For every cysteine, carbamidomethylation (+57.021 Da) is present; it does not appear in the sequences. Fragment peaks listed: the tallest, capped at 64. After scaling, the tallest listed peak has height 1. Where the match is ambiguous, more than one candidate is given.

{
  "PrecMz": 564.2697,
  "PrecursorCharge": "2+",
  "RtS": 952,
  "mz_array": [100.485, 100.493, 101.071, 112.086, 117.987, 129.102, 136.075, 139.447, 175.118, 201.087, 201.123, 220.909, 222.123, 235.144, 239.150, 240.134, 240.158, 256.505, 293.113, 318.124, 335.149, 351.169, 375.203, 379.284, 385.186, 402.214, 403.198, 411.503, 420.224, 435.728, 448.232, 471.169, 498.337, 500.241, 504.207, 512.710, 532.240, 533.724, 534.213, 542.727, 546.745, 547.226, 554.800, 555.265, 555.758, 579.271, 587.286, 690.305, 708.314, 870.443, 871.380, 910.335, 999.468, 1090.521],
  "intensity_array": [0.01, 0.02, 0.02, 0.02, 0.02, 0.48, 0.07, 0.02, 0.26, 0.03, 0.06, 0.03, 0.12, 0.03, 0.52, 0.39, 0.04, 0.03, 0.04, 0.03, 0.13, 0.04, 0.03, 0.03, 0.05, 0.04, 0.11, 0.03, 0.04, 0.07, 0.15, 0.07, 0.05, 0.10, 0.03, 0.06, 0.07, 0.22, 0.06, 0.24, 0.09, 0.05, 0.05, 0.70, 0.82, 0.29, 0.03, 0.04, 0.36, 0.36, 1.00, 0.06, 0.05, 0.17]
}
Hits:
- QKYEMLCR 0.99
Calculated monoisotopic mass: 1126.5263 Da
Precursor mass error: -1.3 ppm
Matched intensity: 66%
Bond coverage: 7 of 7
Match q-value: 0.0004
Organism: Homo sapiens
Identified fragments: [(871.38, "y(6)"), (555.76, "precursor-NH3(2+)"), (555.27, "precursor-H2O(2+)"), (239.15, "b(2)-H2O"), (240.13, "b(2)-NH3"), (708.31, "y(5)"), (579.27, "y(4)"), (175.12, "y(1)"), (448.23, "y(3)"), (335.15, "y(2)"), (403.20, "b(3)-NH3"), (500.24, "y(7)(2+)"), (532.24, "b(4)-NH3"), (136.08, "Y immonium"), (999.47, "y(7)"), (402.21, "b(3)-H2O"), (420.22, "b(3)"), (293.11, "int(YE)"), (690.31, "y(5)-H2O"), (318.12, "y(2)-NH3"), (112.09, "R-NH3 immonium"), (101.07, "a(1)")]

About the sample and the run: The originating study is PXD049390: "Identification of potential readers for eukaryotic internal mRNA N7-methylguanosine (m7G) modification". The origin of the sample is Homo sapiens. The study looks for proteins that preferentially bind internal N7-methylguanosine (m7G) in mRNA. Biotinylated in vitro transcribed RNA probes carrying unmodified G or m7G were incubated with HepG2 cell lysate, and the streptavidin pull-downs were analysed by gel-fractionated protein mass spectrometry, one sample per probe split into 10 gel bands. Sample conditions: strain: HepG2; material: cell lysate; extract: biotinylated RNA probe streptavidin pull-down; fraction: gel band 04. The protease here was trypsin. Data acquired on Orbitrap Fusion Lumos.